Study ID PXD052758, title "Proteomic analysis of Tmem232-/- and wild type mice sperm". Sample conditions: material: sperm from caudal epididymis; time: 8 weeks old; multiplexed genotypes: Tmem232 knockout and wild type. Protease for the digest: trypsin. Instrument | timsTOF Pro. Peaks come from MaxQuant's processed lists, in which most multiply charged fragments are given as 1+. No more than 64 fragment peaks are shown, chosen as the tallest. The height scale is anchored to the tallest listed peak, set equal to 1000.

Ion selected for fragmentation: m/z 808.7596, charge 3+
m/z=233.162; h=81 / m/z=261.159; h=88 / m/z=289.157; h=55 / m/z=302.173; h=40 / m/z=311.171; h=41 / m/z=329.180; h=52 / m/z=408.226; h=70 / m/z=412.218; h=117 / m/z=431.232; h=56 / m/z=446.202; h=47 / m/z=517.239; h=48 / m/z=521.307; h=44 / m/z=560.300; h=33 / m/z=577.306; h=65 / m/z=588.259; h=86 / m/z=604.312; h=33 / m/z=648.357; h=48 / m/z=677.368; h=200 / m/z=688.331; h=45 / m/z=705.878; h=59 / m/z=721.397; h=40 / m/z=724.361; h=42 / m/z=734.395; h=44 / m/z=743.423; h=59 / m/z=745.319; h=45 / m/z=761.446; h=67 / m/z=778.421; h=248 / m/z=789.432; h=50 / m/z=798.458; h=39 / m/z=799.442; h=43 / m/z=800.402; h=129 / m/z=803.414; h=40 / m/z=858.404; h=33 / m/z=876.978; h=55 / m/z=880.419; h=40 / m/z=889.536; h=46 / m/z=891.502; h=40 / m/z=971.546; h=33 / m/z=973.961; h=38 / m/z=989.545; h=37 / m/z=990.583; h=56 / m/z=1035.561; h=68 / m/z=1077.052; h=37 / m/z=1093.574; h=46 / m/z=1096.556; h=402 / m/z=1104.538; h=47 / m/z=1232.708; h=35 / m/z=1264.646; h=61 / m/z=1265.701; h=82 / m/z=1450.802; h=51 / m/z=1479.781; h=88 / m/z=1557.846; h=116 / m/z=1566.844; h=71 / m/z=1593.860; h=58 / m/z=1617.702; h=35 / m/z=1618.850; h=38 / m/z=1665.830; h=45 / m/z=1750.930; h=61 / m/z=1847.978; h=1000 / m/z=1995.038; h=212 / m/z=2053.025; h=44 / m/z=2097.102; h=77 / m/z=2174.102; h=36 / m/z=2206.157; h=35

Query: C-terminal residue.
Lysine (K).

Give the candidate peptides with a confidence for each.
* LSQTFPNADFAEITKLATDLTK - high

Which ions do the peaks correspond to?
311.171: b3-H2O | 329.180: b3 | 412.218: b4-H2O | 560.300: y5-NH3 | 577.306: b5 | 648.357: y6 | 743.423: y7-H2O | 761.446: y7 | 889.536: y8 | 990.583: y9 | 1232.708: y11 | 1450.802: y13 | 1618.850: y15-H2O | 1750.930: y16 | 1847.978: b17 | 1995.038: y18 | 2206.157: y20-H2O

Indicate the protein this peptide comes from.
Albumin (Alb, P07724), residues 243 to 264.

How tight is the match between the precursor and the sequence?
The deviation from the calculated m/z of 808.7601 is -0.6 ppm.